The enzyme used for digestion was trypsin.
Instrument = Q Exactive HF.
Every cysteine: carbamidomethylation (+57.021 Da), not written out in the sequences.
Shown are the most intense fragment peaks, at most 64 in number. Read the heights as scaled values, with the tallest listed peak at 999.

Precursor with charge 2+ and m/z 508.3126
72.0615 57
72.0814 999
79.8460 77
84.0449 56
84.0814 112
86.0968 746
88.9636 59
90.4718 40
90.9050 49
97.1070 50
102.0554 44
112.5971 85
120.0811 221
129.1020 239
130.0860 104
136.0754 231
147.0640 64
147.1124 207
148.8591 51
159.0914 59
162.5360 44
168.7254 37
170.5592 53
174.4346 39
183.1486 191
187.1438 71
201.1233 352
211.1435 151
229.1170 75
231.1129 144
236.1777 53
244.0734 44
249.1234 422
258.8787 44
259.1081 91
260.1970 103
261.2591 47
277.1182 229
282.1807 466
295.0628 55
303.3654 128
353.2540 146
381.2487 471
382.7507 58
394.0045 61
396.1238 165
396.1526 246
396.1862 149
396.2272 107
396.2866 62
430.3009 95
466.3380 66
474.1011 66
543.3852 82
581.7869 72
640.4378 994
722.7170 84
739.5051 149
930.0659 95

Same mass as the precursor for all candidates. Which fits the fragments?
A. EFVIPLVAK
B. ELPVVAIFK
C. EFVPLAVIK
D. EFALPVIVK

Choice C, EFVPLAVIK. The matched b and y ions number 5 for A, 1 for B, 7 for C and 3 for D.

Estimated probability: 99%
Assignments: 72.0814 imm. V, 84.0449 imm. E-H2O, 84.0814 imm. K-NH3, 86.0968 imm. L/I, 102.0554 a(1), 120.0811 imm. F, 129.1020 y(1)-H2O, 130.0860 y(1)-NH3, 147.1124 y(1), 183.1486 PL-CO internal, 211.1435 PL internal, 249.1234 a(2), 259.1081 b(2)-H2O, 260.1970 y(2), 277.1182 b(2), 282.1807 PLA internal, 381.2487 VPLA internal, 430.3009 y(4), 543.3852 y(5), 640.4378 y(6), 739.5051 y(7)